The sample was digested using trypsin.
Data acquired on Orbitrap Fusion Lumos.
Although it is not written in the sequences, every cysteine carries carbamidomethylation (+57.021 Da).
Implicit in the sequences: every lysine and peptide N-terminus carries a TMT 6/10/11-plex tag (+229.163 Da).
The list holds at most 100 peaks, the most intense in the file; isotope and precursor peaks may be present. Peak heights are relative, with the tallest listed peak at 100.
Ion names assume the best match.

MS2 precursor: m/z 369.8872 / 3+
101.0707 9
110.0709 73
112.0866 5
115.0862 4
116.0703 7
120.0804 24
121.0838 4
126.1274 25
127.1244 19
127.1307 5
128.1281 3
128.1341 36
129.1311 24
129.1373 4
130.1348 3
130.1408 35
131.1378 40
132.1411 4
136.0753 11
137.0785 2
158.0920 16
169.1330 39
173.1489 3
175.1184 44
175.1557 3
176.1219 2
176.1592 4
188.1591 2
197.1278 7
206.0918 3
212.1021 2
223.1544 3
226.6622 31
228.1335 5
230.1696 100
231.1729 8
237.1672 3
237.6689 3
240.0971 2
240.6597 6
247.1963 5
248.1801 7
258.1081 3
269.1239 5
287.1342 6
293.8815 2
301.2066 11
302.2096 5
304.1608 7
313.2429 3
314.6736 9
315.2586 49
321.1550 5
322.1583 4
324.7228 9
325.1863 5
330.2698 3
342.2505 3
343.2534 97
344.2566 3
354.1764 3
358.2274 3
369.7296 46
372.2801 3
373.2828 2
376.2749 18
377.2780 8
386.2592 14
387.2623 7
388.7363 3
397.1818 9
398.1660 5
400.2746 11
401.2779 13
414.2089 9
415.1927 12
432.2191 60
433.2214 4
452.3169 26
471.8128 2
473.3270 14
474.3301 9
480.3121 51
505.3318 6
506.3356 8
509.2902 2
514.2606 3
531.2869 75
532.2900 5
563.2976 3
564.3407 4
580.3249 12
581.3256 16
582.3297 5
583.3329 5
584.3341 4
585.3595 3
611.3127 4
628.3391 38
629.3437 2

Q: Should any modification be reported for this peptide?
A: No modification to report.

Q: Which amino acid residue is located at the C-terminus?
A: R (arginine).

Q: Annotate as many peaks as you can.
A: 101.07 -> immonium Q, 110.07 -> immonium H, 112.09 -> immonium R-NH3, 126.13 -> tag reporter, 127.12 -> tag reporter, 127.13 -> tag reporter, 128.13 -> tag reporter, 128.13 -> tag reporter, 129.13 -> tag reporter, 129.14 -> tag reporter, 130.13 -> tag reporter, 130.14 -> tag reporter, 131.14 -> tag reporter, 132.14 -> tag reporter M+1, 158.09 -> y1-NH3, 169.13 -> internal PV-CO, 175.12 -> y1, 176.12 -> y1 M+1, 197.13 -> internal PV, 228.13 -> internal VQ, 230.17 -> cleaved tag, 231.17 -> cleaved tag M+1, 240.10 -> internal QE-H2O, 240.66 -> b2^2+, 258.11 -> internal QE, 287.13 -> y2-NH3, 304.16 -> y2, 314.67 -> y5^2+, 315.26 -> a1, 325.19 -> internal PVQ, 343.25 -> b1, 344.26 -> b1 M+1, 414.21 -> y3-H2O, 415.19 -> y3-NH3, 432.22 -> y3, 433.22 -> y3 M+1, 452.32 -> a2, 480.31 -> b2, 514.26 -> y4-NH3, 531.29 -> y4, 532.29 -> y4 M+1, 611.31 -> y5-NH3, 628.34 -> y5, 629.34 -> y5 M+1

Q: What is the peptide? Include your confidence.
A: LHPVQER (95%)

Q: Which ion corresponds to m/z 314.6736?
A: The peak at m/z 314.6736 is assigned to y5^2+, which represents the last 5 residues (PVQER), charge 2+.

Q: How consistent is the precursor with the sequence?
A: The calculated m/z is 369.8873, so the error is -0.1 ppm.